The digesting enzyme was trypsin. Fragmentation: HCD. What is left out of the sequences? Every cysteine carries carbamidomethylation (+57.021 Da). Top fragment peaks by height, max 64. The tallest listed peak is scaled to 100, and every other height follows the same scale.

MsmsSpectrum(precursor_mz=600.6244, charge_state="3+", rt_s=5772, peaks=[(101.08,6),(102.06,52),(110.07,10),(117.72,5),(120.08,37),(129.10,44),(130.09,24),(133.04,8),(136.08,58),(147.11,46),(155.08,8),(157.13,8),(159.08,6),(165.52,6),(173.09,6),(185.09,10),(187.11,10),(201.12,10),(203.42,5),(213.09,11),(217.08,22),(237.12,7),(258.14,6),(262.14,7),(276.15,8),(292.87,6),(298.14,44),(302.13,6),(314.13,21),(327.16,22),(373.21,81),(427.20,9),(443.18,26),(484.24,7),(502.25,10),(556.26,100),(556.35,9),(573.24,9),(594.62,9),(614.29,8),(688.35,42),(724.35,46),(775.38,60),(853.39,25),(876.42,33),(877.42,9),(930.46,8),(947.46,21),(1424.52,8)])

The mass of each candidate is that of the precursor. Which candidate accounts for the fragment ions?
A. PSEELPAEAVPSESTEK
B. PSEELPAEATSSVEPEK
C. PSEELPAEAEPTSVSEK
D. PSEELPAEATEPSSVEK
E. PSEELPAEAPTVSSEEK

B (PSEELPAEATSSVEPEK). b and y ion matches: 10 for A, 15 for B, 10 for C, 11 for D and 10 for E.

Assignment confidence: 0.99
Peak assignments:
147.11	y1 +K
276.15	y2 +E
373.21	y3 +P
187.11	y3(2+)
502.25	y4 +E
688.35	y6 +SV
775.38	y7 +S
876.42	y8 +T
947.46	y9 +A
185.09	b2 +PS
314.13	b3 +E
443.18	b4 +E
556.26	b5 +L
724.35	b7 +PA
853.39	b8 +E
129.10	y1-18
130.09	y1-17
258.14	y2-18
484.24	y4-18
930.46	y9-17
614.29	y12-17(2+)
594.62	prec-18(3+)
155.08	internal AT-18
173.09	internal AT
217.08	internal SE
298.14	internal PAE
302.13	internal EAT
102.06	imm E